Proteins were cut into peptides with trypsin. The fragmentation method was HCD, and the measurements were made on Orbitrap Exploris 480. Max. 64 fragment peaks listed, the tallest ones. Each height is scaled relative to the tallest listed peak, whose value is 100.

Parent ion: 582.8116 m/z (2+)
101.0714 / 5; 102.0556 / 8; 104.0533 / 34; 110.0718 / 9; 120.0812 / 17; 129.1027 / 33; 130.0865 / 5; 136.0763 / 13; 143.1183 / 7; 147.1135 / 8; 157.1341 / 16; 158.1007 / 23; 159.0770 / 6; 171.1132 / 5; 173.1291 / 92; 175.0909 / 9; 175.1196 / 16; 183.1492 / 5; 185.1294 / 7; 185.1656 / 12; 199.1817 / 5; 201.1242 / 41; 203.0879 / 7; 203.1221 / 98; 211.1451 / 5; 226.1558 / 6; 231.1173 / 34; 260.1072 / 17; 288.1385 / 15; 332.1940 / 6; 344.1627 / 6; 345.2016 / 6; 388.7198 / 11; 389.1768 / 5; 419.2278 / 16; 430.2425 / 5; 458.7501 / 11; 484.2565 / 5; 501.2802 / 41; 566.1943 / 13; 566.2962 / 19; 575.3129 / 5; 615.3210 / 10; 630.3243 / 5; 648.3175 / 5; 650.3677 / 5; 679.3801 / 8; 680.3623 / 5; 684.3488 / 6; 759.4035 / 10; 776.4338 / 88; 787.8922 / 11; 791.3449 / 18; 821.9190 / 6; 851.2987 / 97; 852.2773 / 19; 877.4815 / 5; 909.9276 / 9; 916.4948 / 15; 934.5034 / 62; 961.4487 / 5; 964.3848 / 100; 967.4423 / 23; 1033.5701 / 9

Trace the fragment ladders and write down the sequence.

The precursor's neutral mass is 1163.609 Da, given m/z 582.8116 and charge 2+.

The y series is read from the C-terminus and starts from water plus a proton (19.018):
y1 147.1135: +128.0957 = K
y3 332.1940: +185.0805 = maybe A + N, or G + Q; order not shown
y4 419.2278: +87.0338 = S
y5 566.2962: +147.0684 = F
y6 679.3801: +113.0839 = L/I
y7 776.4338: +97.0537 = P
y8 877.4815: +101.0477 = T
y9 934.5034: +57.0219 = G
y10 1033.5701: +99.0667 = V
Interval from the last y ion to the full peptide (MH+): 131.05 = M

b series, N-terminal residue first, counted from a proton (1.007):
b2 231.1173: +230.1100 = maybe E + T, or M + V; order not shown
b3 288.1385: +57.0212 = G

The steps fix MVGTPLFS<185.0805>K, where a mass stands for residues that they leave open. Any L could be I.

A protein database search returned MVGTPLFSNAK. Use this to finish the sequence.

185.0805 Da is NA, whose residues add up to 185.080.
Peptide mass: 1163.601 Da (calculated).

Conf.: high
Assigned peaks:
immonium M 104.0533
immonium F 120.0812
y1-H2O 129.1027
y1-NH3 130.0865
y1 147.1135
internal-GT 159.0770
internal-PL-CO 183.1492
y2-NH3 201.1242
a2 203.1221
internal-PL 211.1451
b2 231.1173
b3 288.1385
y3 332.1940
y7^2 388.7198
y4 419.2278
y8-H2O^2 430.2425
y9-H2O^2 458.7501
y5 566.2962
internal-PLFSNA 630.3243
y6 679.3801
y7-NH3 759.4035
y7 776.4338
y8 877.4815
y9-H2O 916.4948
y9 934.5034
y10 1033.5701